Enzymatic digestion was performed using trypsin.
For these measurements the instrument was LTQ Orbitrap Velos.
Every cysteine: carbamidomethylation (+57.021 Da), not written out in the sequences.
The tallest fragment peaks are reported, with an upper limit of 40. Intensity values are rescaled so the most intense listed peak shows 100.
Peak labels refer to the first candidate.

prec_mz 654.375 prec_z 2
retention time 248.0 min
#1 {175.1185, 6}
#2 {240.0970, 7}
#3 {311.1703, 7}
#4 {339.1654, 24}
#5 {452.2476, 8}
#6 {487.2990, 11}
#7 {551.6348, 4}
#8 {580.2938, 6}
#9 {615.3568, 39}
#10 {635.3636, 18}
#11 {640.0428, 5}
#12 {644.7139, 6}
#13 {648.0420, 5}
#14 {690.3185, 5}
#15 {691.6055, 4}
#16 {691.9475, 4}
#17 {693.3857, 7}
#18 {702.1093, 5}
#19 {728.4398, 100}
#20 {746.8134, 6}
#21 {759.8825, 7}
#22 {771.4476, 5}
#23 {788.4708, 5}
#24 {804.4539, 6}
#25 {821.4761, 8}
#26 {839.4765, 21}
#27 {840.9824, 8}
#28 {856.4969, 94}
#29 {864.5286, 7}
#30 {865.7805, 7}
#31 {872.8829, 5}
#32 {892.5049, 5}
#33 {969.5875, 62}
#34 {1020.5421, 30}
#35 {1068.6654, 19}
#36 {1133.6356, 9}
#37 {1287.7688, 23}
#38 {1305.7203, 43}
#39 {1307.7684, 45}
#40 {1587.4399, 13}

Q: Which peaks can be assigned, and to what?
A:
mz,ion
175.1185,y1 +R
487.2990,y4 +QAL
615.3568,y5 +Q
728.4398,y6 +L
856.4969,y7 +Q
969.5875,y8 +L
1068.6654,y9 +V
240.0970,b2 +(-17.03)-QQ
339.1654,b3 +V
452.2476,b4 +L
693.3857,b6 +QL
1020.5421,b9 +QQA
1133.6356,b10 +L
839.4765,y7-NH3
311.1703,a3

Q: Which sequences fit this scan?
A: (-17.03)-QQVLQLQQALR (very strong)